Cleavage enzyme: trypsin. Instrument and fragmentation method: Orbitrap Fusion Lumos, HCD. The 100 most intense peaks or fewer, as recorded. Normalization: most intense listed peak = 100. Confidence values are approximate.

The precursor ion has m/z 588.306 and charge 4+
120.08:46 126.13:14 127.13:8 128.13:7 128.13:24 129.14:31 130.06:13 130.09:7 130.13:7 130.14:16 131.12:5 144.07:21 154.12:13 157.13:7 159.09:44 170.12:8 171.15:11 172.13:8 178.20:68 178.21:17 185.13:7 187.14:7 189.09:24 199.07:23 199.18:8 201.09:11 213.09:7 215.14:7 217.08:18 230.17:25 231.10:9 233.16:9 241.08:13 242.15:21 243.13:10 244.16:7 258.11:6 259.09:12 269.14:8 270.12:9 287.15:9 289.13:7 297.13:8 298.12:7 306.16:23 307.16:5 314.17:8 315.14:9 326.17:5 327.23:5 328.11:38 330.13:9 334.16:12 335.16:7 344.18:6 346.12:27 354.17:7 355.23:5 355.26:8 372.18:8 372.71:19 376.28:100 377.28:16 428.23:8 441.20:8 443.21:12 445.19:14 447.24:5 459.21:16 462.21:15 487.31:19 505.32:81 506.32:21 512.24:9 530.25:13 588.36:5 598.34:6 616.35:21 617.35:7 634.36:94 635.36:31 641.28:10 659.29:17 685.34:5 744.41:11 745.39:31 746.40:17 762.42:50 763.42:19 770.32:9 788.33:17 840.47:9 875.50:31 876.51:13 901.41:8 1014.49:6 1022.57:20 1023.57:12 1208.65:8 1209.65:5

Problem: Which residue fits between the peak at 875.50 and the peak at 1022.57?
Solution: Here the gap is 147.07, a match for phenylalanine (F) with its residue mass of 147.07.

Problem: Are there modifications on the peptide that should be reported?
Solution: Yes, it bears a TMT 6/10/11-plex tag on K17.

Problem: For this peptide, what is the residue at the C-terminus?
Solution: Lysine, written K.

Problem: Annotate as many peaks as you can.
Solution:
ion	m/z
Imm-F	120.08
tag reporter	126.13
tag reporter	127.13
tag reporter	128.13
tag reporter	128.13
tag reporter	129.14
tag reporter	130.13
tag reporter	130.14
int LA-CO	157.13
Imm-W	159.09
int LA	185.13
a_2	189.09
b_2-H2O	199.07
int AE	201.09
int TE-H2O	213.09
int EL-CO	215.14
b_2	217.08
tag ion	230.17
int TE	231.10
int EE-H2O	241.08
int LQ	242.15
int EL	243.13
y_2-H2O²⁺	244.16
int QE	258.11
int EE	259.09
int QW-CO	287.15
int WF-CO	306.16
int WF-CO iso1	307.16
int ELA	314.17
int QW	315.14
int TEL-H2O	326.17
b_3-H2O	328.11
int AEE	330.13
int WF	334.16
int TEL	344.18
b_3	346.12
int EEL-H2O	354.17
int LLQ	355.23
int EEL	372.18
y_4-H2O²⁺	372.71
y_1	376.28
y_1 iso1	377.28
int LQW	428.23
b_4-H2O	441.20
int ELAE	443.21
int WFL	447.24
b_4	459.21
int QWF	462.21
y_2-H2O	487.31
y_2	505.32
y_2 iso1	506.32
b_5-H2O	512.24
b_5	530.25
y_3-H2O	616.35
y_3-H2O iso1	617.35
y_3	634.36
y_3 iso1	635.36
b_6-H2O	641.28
b_6	659.29
y_4-H2O	744.41
y_4-NH3	745.39
y_4-NH3 iso1	746.40
y_4	762.42
y_4 iso1	763.42
b_7-H2O	770.32
b_7	788.33
y_5	875.50
y_5 iso1	876.51
b_8	901.41
b_9	1014.49
y_6	1022.57
y_6 iso1	1023.57
y_7	1208.65
y_7 iso1	1209.65

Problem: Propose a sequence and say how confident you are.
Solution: DTELAEELLQWFLQEEK[TMT6plex]
Match confidence: 99%

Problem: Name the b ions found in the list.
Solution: b2, b3, b4, b5, b6, b7, b8 and b9.

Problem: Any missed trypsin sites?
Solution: The peptide contains none.

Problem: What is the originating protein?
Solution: Clathrin heavy chain 1 (Cltc, Q68FD5), residues 1546 to 1562; it is shared, with other genes numbering 1.

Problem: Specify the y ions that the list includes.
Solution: y1, y2, y3, y4, y5, y6 and y7.